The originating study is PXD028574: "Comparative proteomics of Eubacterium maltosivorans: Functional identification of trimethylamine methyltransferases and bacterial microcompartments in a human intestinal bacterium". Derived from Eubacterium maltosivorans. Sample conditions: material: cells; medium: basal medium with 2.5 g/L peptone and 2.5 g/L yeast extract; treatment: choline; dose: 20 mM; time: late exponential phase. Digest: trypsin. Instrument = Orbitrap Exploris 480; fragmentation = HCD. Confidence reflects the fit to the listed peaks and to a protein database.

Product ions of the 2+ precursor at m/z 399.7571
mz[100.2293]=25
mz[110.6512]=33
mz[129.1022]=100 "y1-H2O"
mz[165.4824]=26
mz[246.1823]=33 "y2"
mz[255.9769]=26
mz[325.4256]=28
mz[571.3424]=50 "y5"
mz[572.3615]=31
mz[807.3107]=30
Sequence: KVPLDVK
Match confidence: 90%
Competing matches: -
Modified residues: none | Explained intensity: 48% | Backbone bonds with an ion: 2 of 6 | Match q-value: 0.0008 | From protein: Co-chaperonin GroES (groES, A0A4V1GMF6)